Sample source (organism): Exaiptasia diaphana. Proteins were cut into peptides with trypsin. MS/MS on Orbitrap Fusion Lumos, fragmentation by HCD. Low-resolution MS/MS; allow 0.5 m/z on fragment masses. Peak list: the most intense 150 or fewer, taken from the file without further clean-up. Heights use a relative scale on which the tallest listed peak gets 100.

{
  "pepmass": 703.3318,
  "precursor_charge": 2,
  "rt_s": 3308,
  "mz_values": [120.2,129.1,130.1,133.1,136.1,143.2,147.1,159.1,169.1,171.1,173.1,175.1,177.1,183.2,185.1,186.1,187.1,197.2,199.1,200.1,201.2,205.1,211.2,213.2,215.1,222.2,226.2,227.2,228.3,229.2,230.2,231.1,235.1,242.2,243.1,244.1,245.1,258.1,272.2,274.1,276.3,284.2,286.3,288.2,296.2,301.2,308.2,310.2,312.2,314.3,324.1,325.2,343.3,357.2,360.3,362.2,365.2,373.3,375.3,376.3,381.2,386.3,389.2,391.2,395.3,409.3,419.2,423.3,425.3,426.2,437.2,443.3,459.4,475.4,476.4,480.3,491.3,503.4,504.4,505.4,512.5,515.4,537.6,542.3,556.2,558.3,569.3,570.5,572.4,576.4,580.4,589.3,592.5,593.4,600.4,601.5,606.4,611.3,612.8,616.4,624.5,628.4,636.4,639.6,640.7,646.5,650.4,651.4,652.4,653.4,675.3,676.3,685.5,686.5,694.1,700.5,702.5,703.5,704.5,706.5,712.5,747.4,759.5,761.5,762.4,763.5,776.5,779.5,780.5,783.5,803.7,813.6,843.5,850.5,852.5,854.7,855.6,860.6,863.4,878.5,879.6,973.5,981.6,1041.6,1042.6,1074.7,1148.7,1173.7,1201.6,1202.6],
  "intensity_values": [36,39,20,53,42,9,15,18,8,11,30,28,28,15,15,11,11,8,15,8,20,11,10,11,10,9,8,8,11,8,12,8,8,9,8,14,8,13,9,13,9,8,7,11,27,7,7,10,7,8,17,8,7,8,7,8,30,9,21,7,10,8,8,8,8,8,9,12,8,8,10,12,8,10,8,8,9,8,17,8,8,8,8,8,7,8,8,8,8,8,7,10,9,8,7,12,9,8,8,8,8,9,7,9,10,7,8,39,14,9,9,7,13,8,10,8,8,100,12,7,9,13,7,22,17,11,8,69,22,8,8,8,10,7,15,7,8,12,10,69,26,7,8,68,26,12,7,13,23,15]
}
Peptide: GFC(+57.02)YVQFESIR
Chance of being right: 99%
Molecular formula: C64H92N16O18S | Precursor error: -0.4 ppm | Backbone bonds with an ion: 9 of 10 | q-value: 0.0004 | From protein: Serine/arginine-rich splicing factor 10 (A0A913XPA0) | Position in protein: 52-62 | Protein's organism: Exaiptasia diaphana | Order not shown by the fragments: G1-F2
Peak labels: imm(F) = 120.2 | imm(Y) = 136.1 | y1 = 175.1 | a2 = 177.1 | b2 = 205.1 | y2 = 288.2 | b3 = 365.2 | y3 = 375.3 | y3 iso1 = 376.3 | y4 = 504.4 | y5 = 651.4 | y5 iso1 = 652.4 | y6 = 779.5 | y6 iso1 = 780.5 | y7-H2O = 860.6 | y7 = 878.5 | y7 iso1 = 879.6 | y8 = 1041.6 | y8 iso1 = 1042.6 | y9 = 1201.6 | y9 iso1 = 1202.6